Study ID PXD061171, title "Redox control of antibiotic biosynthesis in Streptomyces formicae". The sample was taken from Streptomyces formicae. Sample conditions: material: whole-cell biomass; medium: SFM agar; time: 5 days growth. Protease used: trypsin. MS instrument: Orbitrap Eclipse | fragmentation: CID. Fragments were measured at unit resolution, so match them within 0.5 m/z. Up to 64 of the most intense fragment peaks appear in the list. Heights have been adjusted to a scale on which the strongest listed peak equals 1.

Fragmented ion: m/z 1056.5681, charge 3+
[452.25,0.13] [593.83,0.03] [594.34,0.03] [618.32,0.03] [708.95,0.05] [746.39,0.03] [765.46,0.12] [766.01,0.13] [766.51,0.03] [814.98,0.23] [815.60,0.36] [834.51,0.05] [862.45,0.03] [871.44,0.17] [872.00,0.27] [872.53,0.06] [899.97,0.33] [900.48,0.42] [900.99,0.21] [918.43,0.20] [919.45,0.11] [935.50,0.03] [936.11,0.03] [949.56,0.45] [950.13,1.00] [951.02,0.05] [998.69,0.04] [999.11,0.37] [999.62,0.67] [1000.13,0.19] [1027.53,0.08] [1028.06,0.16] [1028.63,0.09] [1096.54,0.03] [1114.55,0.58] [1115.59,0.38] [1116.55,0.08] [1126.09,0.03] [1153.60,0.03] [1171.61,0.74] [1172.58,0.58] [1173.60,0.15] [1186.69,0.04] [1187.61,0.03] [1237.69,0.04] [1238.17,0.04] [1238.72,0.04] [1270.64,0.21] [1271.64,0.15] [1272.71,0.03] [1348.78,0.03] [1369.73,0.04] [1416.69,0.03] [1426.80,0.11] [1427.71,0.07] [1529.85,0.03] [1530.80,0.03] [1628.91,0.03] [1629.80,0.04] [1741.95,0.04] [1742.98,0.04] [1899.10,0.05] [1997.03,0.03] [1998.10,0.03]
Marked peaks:
1171.61	y12
1114.55	y11
1172.58	y12 M+1
949.56	b16(2+)
900.48	b15(2+)
1115.59	y11 M+1
999.11	b17(2+)
814.98	b13(2+)
1270.64	y13
918.43	y9
871.44	b14(2+)
1028.06	b18(2+)
1271.64	y13 M+1
452.25	b1
765.46	b12(2+)
1426.80	y15
919.45	y9 M+1
1427.71	y15 M+1
834.51	b5
1742.98	b14 M+1
1186.69	b9
1741.95	b14
1629.80	b13 M+1
1369.73	y14
1998.10	b17 M+1
1416.69	b11
1153.60	y12-18
618.32	y6
1628.91	b13
593.83	b9(2+)
1187.61	b9 M+1
746.39	y7
1096.54	y11-18
1997.03	b17
1529.85	b12
862.45	b14-18(2+)
Match: (tmtpro)-FPGLDPAAIDDIVLGVVGPVGDQGSDIAR
Assignment confidence: 99%
Could also be: none
PTMs: a TMTpro tag on the N-terminus; Formula: C135[13C]7H228N34[15N]2O45; Theoretical neutral mass: 3166.6835 Da; Source protein: 3-ketoacyl-CoA thiolase, Acetyl-CoA acetyltransferase (KY5_7097, A0A291QKY9); Position in protein: 44-72; Protein's organism: Streptomyces formicae; Precursor neutral mass: 3166.682 Da; Order not fixed by the main ion series: P2-D5, P6-I9, P19-V20, G21-D22, G24-R29